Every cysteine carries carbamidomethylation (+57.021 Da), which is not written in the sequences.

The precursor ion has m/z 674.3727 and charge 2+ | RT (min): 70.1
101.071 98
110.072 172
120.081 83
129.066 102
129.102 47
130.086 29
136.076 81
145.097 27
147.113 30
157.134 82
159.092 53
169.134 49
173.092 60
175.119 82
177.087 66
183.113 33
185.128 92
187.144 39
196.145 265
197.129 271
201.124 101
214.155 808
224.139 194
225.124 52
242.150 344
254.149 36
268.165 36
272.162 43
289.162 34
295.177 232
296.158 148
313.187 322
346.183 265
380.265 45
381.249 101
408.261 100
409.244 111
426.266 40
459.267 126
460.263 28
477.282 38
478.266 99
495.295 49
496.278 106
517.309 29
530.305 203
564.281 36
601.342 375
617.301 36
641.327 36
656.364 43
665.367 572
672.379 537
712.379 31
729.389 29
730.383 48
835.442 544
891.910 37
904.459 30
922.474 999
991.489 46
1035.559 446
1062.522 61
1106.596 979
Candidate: QIALSYAAAIGGGR
Conf.: 99%
Alternatives: none close
Modifications: none; Mass error: +0.1 ppm; Share of listed intensity explained: 80%; Measured neutral mass: 1346.731 Da
What each peak is:
101.071,a1
136.076,Y immonium
157.134,IA-28 internal
175.119,y1
183.113,LS-18 internal
185.128,IA internal
201.124,LS internal
214.155,a2
224.139,b2-18
225.124,b2-17
242.150,b2
254.149,ALS-18 internal
272.162,ALS internal
289.162,y3
295.177,b3-18
296.158,b3-17
313.187,b3
346.183,y4
408.261,b4-18
409.244,b4-17
459.267,y5
495.295,b5-18
496.278,b5-17
530.305,y6
601.342,y7
665.367,precursor-18^2+
672.379,y8
729.389,b7-18
730.383,b7-17
835.442,y9
904.459,y10-18
922.474,y10
1035.559,y11
1106.596,y12

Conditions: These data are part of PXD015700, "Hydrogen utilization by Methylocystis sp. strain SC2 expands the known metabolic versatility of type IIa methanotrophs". In terms of species, the sample is from Methylocystis hydrogenophila. Experimental condition: strain: SC2; material: cells. Peptides were produced with trypsin as the protease. Instrument of acquisition: Q Exactive.